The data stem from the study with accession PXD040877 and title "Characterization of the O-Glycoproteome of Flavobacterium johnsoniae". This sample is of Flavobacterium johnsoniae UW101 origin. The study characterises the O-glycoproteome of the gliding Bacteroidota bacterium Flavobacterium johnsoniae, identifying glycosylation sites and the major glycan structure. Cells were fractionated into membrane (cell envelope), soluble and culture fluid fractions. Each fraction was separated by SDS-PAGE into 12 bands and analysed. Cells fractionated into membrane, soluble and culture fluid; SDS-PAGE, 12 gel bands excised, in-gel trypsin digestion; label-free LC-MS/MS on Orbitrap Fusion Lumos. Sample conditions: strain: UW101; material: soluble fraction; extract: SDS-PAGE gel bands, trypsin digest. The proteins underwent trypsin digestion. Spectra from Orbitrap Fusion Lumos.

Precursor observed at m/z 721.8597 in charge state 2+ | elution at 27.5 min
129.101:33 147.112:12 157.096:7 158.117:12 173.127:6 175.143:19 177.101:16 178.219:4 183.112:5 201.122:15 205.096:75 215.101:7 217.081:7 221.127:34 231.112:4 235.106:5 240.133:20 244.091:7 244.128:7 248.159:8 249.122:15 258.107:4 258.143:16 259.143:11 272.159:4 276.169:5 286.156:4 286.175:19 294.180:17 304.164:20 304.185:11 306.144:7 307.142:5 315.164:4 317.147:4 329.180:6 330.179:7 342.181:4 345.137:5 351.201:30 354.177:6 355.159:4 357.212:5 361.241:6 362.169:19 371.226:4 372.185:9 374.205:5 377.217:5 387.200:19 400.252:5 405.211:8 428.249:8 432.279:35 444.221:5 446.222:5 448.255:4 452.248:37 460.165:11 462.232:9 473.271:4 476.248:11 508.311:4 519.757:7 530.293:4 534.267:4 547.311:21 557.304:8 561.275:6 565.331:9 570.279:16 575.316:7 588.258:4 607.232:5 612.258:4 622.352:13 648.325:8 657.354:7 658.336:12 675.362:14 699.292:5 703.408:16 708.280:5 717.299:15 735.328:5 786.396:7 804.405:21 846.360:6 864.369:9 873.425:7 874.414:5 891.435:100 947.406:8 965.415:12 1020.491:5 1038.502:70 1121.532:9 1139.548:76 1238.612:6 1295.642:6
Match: FGVTFSEQDKEK[Dimethyl] (0.70) / FGVTFSEQDK[Dimethyl]EK (0.10)
Protein's organism: Flavobacterium johnsoniae; Neutral mass: 1441.705 Da
Fragment assignments under the best match: 129.101: int. GV-CO, 157.096: int. GV, 158.117: y1-NH3, 173.127: int. VT-CO, 175.143: y1, 177.101: a2, 183.112: int. VT-H2O, 201.122: int. VT, 205.096: b2, 217.081: int. SE, 221.127: int. TF-CO, 231.112: int. TF-H2O, 235.106: int. FS, 240.133: int. KE-H2O, 244.091: int. QD, 244.128: int. DK, 249.122: int. TF, 258.107: int. EQ, 258.143: int. KE, 276.169: a3, 286.156: b3-H2O, 286.175: y2-H2O, 304.164: b3, 304.185: y2, 345.137: int. SEQ, 372.185: int. QDK, 377.217: a4, 387.200: b4-H2O, 405.211: b4, 432.279: y3, 446.222: y7^2, 460.165: int. SEQD, 519.757: y8^2, 534.267: b5-H2O, 547.311: y4, 648.325: y11^2, 657.354: y5-H2O, 658.336: y5-NH3, 675.362: y5, 786.396: y6-H2O, 804.405: y6, 873.425: y7-H2O, 874.414: y7-NH3, 891.435: y7, 1020.491: y8-H2O, 1038.502: y8, 1238.612: y10, 1295.642: y11